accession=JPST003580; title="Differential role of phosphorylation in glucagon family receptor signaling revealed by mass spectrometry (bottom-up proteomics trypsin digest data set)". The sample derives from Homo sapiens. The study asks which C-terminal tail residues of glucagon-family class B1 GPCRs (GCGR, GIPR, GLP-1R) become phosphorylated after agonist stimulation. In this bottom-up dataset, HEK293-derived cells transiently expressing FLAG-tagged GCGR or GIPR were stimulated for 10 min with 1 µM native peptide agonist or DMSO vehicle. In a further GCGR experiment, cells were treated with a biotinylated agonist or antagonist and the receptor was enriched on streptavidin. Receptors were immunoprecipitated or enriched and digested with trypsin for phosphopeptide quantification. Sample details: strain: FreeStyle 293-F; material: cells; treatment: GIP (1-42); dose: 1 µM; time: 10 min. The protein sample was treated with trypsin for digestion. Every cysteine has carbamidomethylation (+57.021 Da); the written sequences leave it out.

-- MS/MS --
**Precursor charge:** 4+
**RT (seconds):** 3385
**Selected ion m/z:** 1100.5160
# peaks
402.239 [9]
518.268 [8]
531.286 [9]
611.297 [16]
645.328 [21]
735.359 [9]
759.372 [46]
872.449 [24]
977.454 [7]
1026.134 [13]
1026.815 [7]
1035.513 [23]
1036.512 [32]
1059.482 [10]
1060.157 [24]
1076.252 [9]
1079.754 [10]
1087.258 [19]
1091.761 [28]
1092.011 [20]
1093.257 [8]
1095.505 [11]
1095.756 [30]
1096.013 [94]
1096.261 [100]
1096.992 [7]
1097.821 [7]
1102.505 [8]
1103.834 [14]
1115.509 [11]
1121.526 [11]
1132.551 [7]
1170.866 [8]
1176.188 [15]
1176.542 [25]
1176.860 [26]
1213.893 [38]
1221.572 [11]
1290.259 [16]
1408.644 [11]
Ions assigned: 1096.261 (p-17^4) | 1096.013 (p-18^4) | 759.372 (y6) | 872.449 (y7) | 1035.513 (y8) | 645.328 (y5) | 611.297 (y9^2) | 1221.572 (y9) | 531.286 (y4) | 735.359 (y11^2) | 402.239 (y3) | 518.268 (y8^2)
Assignment: DTLM[+15.9949]ISRTPEVTCVVVDVSQDDPEVQFTWYINNEQVR
Reliability: toss-up
Precursor neutral mass: 4398.035 Da